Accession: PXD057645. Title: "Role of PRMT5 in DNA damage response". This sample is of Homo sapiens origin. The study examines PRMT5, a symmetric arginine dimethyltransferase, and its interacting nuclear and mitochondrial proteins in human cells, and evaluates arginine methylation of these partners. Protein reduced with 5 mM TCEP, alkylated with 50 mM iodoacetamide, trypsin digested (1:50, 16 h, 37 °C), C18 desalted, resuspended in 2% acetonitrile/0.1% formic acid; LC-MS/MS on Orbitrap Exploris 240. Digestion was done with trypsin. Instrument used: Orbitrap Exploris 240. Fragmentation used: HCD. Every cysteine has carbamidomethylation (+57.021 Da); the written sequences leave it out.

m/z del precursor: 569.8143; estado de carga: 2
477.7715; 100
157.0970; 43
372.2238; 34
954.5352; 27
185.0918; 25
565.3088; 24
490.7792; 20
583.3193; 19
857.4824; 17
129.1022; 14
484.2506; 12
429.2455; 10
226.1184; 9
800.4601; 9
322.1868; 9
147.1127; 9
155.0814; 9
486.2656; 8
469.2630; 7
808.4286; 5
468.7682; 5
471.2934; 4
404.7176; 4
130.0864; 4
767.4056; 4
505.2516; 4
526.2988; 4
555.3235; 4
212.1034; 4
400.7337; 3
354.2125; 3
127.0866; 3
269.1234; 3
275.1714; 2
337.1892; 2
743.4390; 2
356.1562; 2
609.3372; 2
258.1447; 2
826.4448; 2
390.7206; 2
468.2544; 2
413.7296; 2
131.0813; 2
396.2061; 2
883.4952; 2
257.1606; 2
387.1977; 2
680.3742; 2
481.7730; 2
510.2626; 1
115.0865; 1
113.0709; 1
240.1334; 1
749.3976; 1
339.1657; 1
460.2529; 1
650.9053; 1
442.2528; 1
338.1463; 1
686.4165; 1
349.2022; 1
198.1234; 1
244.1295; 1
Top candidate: (+26)-SAPGGGSKVPQK (65%); alternatively something else (35%)
Identified fragments:
147.1127: y1 +K
275.1714: y2 +Q
372.2238: y3 +P
471.2934: y4 +V
686.4165: y6 +SK
743.4390: y7 +G
800.4601: y8 +G
400.7337: y8 2+
857.4824: y9 +G
429.2455: y9 2+
954.5352: y10 +P
477.7715: y10 2+
185.0918: b2 +(+26)-SA
339.1657: b4 +PG
767.4056: b9
129.1022: y1-H2O
130.0864: y1-NH3
257.1606: y2-H2O
258.1447: y2-NH3
354.2125: y3-H2O
468.7682: y10-H2O 2+
469.2630: y10-NH3 2+
749.3976: b9-H2O
157.0970: a2
127.0866: PG-CO internal
155.0814: PG internal
198.1234: PQ-CO internal
212.1034: PGG internal
226.1184: PQ internal
269.1234: PGGG internal
356.1562: PGGGS internal
484.2506: PGGGSK internal